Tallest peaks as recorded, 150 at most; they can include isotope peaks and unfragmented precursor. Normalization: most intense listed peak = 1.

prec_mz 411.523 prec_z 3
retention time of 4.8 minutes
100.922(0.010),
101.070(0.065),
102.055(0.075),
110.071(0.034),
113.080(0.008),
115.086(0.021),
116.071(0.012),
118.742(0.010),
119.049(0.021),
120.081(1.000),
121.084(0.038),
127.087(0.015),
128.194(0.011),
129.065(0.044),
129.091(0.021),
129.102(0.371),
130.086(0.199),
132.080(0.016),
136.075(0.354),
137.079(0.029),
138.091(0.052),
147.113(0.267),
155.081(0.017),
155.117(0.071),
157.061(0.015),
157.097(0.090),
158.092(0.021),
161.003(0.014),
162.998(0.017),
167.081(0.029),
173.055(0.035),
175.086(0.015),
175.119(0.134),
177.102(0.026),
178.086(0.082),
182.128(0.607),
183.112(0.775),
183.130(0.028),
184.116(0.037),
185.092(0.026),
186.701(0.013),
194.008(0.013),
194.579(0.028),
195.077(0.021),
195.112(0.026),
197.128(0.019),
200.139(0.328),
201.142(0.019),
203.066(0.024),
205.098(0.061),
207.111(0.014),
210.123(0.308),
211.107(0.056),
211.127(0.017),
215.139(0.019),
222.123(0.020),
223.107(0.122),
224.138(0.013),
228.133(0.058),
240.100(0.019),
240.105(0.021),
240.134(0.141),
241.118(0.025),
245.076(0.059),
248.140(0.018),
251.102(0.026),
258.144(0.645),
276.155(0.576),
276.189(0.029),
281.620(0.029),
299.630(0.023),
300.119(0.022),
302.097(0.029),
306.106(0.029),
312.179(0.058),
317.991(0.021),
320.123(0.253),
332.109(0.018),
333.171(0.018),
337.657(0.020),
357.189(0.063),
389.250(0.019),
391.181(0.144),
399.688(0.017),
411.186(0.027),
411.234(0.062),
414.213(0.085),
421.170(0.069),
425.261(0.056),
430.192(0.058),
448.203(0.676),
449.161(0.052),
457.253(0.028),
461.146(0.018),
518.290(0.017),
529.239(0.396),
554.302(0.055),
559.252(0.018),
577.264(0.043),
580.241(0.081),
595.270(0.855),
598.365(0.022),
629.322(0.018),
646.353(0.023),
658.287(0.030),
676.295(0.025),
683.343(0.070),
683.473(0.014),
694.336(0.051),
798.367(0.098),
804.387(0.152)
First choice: YSPSDEELHR
P(correct): 90%
PTMs: none; Molecular formula: C52H77N15O20; Theoretical neutral mass: 1231.5469 Da; Share of listed intensity explained: 12%; Bonds covered: 7 of 9; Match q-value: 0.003; Order taken from the database: Y1-S2, P3-S4
Peak annotations: 175.119 (y_1); 312.179 (y_2); 425.261 (y_3); 554.302 (y_4); 683.343 (y_5); 798.367 (y_6); 399.688 (y_6²⁺); 251.102 (b_2); 158.092 (y_1-NH3); 333.171 (y_5-H2O²⁺); 391.181 (y_6-NH3²⁺); 223.107 (a_2); 102.055 (E immonium); 110.071 (H immonium); 136.075 (Y immonium); 137.079 (Y immonium+i)

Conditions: The sample was digested using trypsin. The peptides were measured on Orbitrap Fusion Lumos.